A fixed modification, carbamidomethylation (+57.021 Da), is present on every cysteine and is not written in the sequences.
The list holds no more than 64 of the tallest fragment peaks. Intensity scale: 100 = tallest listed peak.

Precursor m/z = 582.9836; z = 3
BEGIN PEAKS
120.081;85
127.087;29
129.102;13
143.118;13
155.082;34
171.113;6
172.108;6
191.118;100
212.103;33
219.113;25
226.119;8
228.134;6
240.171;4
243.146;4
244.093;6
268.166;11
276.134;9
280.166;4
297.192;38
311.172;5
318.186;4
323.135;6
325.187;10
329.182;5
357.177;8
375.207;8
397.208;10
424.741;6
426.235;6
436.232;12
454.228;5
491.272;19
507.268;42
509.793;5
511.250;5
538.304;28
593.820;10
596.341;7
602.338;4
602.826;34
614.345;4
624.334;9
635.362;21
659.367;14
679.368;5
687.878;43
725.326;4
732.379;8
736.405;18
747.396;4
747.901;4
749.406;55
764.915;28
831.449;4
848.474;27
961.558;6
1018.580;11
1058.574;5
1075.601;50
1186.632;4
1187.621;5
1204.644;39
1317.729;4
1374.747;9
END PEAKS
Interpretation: AFGPGLEGGLVNKANRF [0.99]
PTMs: none; Formula: C79H123N23O22; Share of listed intensity explained: 87%; Backbone bonds with an ion: 13 of 16; Species: Homo sapiens; Observed mass: 1745.929 Da; Order not fixed by the main ion series: A1-F2, N15-F17
Assignments: 436.232 y3, 507.268 y4, 635.362 y5, 318.186 y5^2, 749.406 y6, 375.207 y6^2, 848.474 y7, 424.741 y7^2, 961.558 y8, 1018.580 y9, 509.793 y9^2, 1075.601 y10, 538.304 y10^2, 1204.644 y11, 602.826 y11^2, 1317.729 y12, 659.367 y12^2, 1374.747 y13, 687.878 y13^2, 736.405 y14^2, 491.272 y14^3, 764.915 y15^2, 219.113 b2, 276.134 b3, 732.379 y6-NH3, 831.449 y7-NH3, 1058.574 y10-NH3, 1186.632 y11-H2O, 1187.621 y11-NH3, 593.820 y11-H2O^2, 679.368 y13-NH3^2, 191.118 a2, 127.087 GP-CO internal, 143.118 GL-CO internal, 155.082 GP internal, 171.113 GL internal, 212.103 GPG internal, 228.134 GGL internal, 243.146 NK internal, 244.093 EGG internal, 268.166 PGL internal, 325.187 GPGL internal, 357.177 GLEG internal, 397.208 PGLE internal, 454.228 PGLEG internal, 511.250 PGLEGG internal, 120.081 imm. F

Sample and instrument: The biological material was derived from Homo sapiens. Recorded for this sample: clinical group: histologically normal; time: adult; material: gallbladder; extract: basic reversed-phase peptide fractionation; method: basic reversed-phase fractionation, LTQ Orbitrap Elite; fraction: 19. Acquired with HCD fragmentation.